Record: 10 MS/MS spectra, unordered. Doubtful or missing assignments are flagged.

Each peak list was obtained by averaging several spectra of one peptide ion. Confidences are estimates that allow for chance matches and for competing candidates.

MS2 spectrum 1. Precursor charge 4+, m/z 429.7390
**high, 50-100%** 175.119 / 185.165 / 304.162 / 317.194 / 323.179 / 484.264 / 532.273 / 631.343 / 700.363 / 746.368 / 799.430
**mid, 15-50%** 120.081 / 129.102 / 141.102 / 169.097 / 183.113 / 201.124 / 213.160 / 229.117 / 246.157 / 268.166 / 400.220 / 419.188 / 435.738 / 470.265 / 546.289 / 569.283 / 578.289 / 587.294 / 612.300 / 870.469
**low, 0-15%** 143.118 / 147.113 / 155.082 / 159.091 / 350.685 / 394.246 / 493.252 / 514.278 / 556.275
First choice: GPLKEHHWSTLLAAR (0.99)
PTMs: none
Theoretical neutral mass: 1714.9267 Da
Peak annotations: 155.082 is b2 | 159.091 is immonium W | 175.119 is y1 | 246.157 is y2 | 268.166 is b3 | 317.194 is y3 | 493.252 is b8 2+ | 578.289 is b10-H2O 2+ | 587.294 is b10 2+

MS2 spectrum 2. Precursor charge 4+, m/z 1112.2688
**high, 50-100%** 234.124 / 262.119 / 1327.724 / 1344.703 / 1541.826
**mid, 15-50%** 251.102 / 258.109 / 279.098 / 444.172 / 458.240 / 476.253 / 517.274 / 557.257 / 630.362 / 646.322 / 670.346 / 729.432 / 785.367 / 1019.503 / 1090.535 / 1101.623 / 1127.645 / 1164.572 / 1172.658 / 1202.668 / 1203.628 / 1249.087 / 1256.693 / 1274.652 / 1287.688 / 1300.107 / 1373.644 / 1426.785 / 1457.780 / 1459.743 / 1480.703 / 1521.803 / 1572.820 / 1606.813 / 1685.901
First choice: GRPQYVDGITSDSESEGGVGGFDGAEELDPLFDQAVQFVTEK (0.60); alternatively anything else (0.40)
Peak annotations: 476.253 is y4 | 1164.572 is y10 | 1521.803 is y13

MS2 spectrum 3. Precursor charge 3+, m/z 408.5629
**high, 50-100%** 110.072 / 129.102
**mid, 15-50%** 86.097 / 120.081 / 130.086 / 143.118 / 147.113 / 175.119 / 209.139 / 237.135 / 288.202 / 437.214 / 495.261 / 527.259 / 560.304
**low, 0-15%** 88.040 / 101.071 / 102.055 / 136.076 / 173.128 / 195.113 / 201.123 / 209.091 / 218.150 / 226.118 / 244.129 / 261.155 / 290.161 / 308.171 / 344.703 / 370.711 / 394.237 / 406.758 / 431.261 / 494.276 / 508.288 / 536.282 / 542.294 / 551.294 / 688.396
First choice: HVAEVKEGLNK (0.99)
PTMs: none
Theoretical neutral mass: 1222.6670 Da
Peak annotations: 86.097 is immonium L/I | 102.055 is immonium E | 110.072 is immonium H | 129.102 is y1-H2O | 130.086 is y1-NH3 | 147.113 is y1 | 209.139 is a2 | 237.135 is b2 | 244.129 is y2-NH3 | 261.155 is y2 | 290.161 is b3-H2O | 308.171 is b3 | 344.703 is y6 2+ | 394.237 is y7 2+ | 431.261 is y4 | 437.214 is b4 | 494.276 is y9 2+ | 508.288 is a5 | 536.282 is b5 | 542.294 is y5-H2O | 560.304 is y5 | 688.396 is y6

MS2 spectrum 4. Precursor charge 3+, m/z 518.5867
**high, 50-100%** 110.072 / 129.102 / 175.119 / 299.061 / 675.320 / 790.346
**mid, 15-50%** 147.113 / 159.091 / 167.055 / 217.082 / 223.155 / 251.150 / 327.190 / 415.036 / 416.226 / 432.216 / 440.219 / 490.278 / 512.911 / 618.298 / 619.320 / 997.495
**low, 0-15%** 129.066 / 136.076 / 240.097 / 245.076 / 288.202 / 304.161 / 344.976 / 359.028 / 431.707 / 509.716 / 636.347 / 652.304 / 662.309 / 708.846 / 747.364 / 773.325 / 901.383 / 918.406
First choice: HLKEQQN(deam)GWQER (0.99)
PTMs: deamidation on N7
Theoretical neutral mass: 1552.7383 Da
Peak annotations: 110.072 is immonium H | 159.091 is immonium W | 175.119 is y1 | 223.155 is a2 | 251.150 is b2 | 304.161 is y2 | 431.707 is b7-NH3 2+ | 432.216 is y3 | 440.219 is b7 2+ | 490.278 is b4-H2O | 512.911 is parent-NH3 3+ | 618.298 is y4 | 619.320 is b5-NH3 | 636.347 is b5 | 652.304 is y10 2+ | 675.320 is y5 | 708.846 is y11 2+ | 773.325 is y6-NH3 | 790.346 is y6 | 901.383 is y7-NH3 | 918.406 is y7

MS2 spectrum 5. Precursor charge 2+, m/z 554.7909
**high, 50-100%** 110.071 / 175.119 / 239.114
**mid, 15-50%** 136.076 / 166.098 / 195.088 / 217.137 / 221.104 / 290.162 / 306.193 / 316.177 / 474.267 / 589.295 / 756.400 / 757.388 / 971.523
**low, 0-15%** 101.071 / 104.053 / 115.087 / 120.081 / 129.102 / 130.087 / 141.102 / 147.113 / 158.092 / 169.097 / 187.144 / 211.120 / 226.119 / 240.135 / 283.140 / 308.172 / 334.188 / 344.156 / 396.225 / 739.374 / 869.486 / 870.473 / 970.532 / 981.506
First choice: HTIPAN(deam)IADR (0.99)
PTMs: deamidation on N6
Theoretical neutral mass: 1107.5673 Da
Peak annotations: 110.071 is immonium H | 141.102 is int PA-CO | 158.092 is y1-NH3 | 169.097 is int PA | 175.119 is y1 | 211.120 is a2 | 221.104 is b2-H2O | 239.114 is b2 | 334.188 is b3-H2O | 344.156 is y3-NH3 | 474.267 is y4 | 589.295 is y5 | 739.374 is y7-H2O | 757.388 is y7 | 870.473 is y8 | 971.523 is y9

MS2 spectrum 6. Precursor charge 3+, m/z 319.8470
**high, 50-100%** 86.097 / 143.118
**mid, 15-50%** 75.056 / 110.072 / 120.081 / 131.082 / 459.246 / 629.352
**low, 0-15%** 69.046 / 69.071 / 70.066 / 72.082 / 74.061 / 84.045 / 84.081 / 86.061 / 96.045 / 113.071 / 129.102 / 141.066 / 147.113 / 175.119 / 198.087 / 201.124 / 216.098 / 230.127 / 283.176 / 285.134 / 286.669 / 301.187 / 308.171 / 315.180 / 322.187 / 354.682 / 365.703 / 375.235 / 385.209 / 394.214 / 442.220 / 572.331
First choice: GIGTGLHFR (0.99)
PTMs: none
Theoretical neutral mass: 956.5192 Da
Peak annotations: 74.061 is immonium T | 86.097 is immonium L/I | 110.072 is immonium H | 120.081 is immonium F | 143.118 is a2 | 175.119 is y1 | 198.087 is int GTG-H2O | 216.098 is int GTG | 230.127 is y3 2+ | 285.134 is int HF | 286.669 is y4 2+ | 308.171 is int GLH | 315.180 is y5 2+ | 322.187 is y2 | 365.703 is y6 2+ | 385.209 is y7-H2O 2+ | 394.214 is y7 2+ | 442.220 is y3-NH3 | 459.246 is y3 | 572.331 is y4 | 629.352 is y5

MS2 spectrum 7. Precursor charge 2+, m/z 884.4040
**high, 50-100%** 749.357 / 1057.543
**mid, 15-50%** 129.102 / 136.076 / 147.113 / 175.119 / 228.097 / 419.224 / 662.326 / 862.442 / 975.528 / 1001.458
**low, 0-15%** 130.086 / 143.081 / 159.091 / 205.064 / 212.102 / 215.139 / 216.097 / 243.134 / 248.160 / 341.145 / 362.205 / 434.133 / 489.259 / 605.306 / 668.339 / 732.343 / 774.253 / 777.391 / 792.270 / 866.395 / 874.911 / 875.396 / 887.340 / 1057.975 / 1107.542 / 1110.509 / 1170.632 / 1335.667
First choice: GM(ox)N(deam)DYLPGETAIWQR (0.90)
PTMs: oxidation on M2 and deamidation on N3
Theoretical neutral mass: 1766.7934 Da
Peak annotations: 136.076 is immonium Y | 159.091 is immonium W | 175.119 is y1 | 205.064 is b2 | 489.259 is y3 | 875.396 is parent-H2O 2+ | 1057.543 is y9 | 1170.632 is y10

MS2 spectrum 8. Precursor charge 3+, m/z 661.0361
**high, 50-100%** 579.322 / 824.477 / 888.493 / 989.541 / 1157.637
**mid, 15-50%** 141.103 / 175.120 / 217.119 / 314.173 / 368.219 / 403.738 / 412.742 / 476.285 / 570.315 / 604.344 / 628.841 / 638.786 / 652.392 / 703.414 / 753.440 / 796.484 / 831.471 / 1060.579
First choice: GRKPAAATAPATGQVQSLTR (0.99)
PTMs: none
Theoretical neutral mass: 1980.0865 Da
Peak annotations: 175.120 is y1 | 368.219 is b8-H2O 2+ | 403.738 is b9-H2O 2+ | 412.742 is b9 2+ | 476.285 is y4 | 570.315 is y11-H2O 2+ | 579.322 is y11 2+ | 604.344 is y5 | 652.392 is b7 | 703.414 is y6 | 753.440 is b8 | 796.484 is a9 | 824.477 is b9 | 831.471 is y7 | 888.493 is y8 | 989.541 is y9 | 1060.579 is y10 | 1157.637 is y11

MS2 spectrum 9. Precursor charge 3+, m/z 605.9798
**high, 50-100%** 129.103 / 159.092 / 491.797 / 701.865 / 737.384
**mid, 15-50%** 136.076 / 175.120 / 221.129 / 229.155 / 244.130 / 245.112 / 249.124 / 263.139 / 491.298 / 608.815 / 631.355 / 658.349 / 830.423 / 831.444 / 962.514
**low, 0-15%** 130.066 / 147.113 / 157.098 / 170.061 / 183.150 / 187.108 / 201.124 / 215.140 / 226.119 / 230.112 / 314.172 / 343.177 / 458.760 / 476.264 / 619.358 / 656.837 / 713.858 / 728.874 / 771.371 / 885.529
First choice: GVWASVNGEGQRVPGFR (0.99)
PTMs: none
Theoretical neutral mass: 1814.9176 Da
Peak annotations: 129.103 is a2 | 157.098 is b2 | 159.092 is immonium W | 175.120 is y1 | 187.108 is int SV | 343.177 is b3 | 458.760 is y8 2+ | 476.264 is y4 | 608.815 is y11 2+ | 658.349 is y12 2+ | 701.865 is y13 2+ | 728.874 is y14-NH3 2+ | 737.384 is y14 2+ | 830.423 is y15 2+

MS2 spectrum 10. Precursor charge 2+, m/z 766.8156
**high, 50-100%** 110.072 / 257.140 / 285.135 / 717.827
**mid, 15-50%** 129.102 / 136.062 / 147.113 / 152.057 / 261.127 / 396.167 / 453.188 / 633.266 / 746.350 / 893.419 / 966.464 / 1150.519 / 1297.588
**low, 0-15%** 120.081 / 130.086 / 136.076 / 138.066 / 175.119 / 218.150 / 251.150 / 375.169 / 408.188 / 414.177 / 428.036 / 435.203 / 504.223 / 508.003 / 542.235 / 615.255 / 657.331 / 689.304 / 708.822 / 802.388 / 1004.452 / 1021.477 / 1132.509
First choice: HFEQFIES(ph)GC(cam)AK (0.99)
PTMs: phosphorylation on S8 and carbamidomethylation on C10
Theoretical neutral mass: 1531.6167 Da
Peak annotations: 110.072 is immonium H | 120.081 is immonium F | 129.102 is y1-H2O | 130.086 is y1-NH3 | 147.113 is y1 | 218.150 is y2 | 257.140 is a2 | 285.135 is b2 | 396.167 is b3-H2O | 414.177 is b3 | 435.203 is y4 | 504.223 is y5-H3PO4 | 542.235 is b4 | 633.266 is y6-H3PO4 | 689.304 is b5 | 717.827 is parent-H3PO4 2+ | 746.350 is y7-H3PO4 | 802.388 is b6 | 893.419 is y8-H3PO4 | 1021.477 is y9-H3PO4 | 1150.519 is y10-H3PO4 | 1297.588 is y11-H3PO4

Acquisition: Organism of origin: Escherichia coli. Fragment ions were generated by HCD.